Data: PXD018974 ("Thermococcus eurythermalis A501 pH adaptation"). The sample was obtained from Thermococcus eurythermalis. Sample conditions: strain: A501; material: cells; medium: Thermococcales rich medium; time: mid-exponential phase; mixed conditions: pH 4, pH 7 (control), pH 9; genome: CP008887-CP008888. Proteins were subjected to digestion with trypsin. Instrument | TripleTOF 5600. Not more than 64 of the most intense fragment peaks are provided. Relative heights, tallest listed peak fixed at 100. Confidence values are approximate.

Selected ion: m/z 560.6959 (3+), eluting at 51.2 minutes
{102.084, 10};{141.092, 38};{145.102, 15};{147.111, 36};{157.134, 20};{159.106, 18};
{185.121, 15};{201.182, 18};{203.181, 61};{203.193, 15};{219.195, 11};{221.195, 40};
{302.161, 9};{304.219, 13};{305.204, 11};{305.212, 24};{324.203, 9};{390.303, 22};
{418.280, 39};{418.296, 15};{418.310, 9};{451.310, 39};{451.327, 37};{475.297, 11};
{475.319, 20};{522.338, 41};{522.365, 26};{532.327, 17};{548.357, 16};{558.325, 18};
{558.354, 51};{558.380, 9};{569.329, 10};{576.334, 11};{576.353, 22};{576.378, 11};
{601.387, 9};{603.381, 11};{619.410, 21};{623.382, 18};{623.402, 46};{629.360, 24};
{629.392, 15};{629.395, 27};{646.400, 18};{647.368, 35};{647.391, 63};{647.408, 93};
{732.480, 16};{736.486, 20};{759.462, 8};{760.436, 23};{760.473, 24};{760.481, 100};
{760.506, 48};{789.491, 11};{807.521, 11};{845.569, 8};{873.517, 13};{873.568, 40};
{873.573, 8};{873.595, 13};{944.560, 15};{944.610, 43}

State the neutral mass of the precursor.
Neutral mass = 3 × (m/z − 1.00728) = 1679.066 Da.

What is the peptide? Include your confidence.
[+304.2054]-IGTALIALTAK[+304.2054]
Probability correct: 0.99

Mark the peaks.
cleaved tag at 305.212; a1 at 390.303; b1 at 418.296; y1 at 451.310; b2 at 475.319; y2 at 522.365; a3 at 548.357; b3-H2O at 558.354; b3 at 576.378; y9²⁺ at 603.381; a4 at 619.410; y10-NH3²⁺ at 623.382; y3 at 623.402; b4-H2O at 629.392; b4 at 647.408; y4 at 736.486; b5 at 760.481; y5 at 807.521; a6 at 845.569; b6 at 873.573; b7 at 944.610